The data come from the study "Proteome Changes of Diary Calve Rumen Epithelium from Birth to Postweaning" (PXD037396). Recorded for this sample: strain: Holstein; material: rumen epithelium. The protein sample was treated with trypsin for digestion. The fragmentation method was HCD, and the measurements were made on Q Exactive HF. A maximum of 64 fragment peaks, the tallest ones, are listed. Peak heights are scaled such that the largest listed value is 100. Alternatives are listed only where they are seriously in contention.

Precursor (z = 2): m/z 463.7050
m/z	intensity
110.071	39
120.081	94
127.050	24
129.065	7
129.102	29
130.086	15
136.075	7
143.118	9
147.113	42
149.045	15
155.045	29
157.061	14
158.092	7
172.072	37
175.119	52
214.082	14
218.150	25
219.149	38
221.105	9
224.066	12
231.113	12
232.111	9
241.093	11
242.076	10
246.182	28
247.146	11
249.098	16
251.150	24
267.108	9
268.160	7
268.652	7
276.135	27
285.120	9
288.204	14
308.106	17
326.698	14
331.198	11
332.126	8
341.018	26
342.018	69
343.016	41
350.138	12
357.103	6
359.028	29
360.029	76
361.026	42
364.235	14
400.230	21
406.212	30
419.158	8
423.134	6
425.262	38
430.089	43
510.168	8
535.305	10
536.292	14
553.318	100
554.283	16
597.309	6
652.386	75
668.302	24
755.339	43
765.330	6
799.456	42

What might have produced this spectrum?
GNSDFC[Carbamidomethyl]VK
Estimated probability: 99%
Lower-ranked matches: none in contention

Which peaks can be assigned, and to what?
147.113  y1
246.182  y2
406.212  y3
668.302  y5
755.339  y6
172.072  b2
129.102  y1-18
130.086  y1-17
155.045  b2-17
241.093  b3-18
242.076  b3-17
357.103  b4-17
423.134  internal DFC[Carbamidomethyl]
510.168  internal SDFC[Carbamidomethyl]
120.081  immonium F

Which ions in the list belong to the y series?
y1, y2, y3, y5 and y6.

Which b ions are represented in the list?
b2.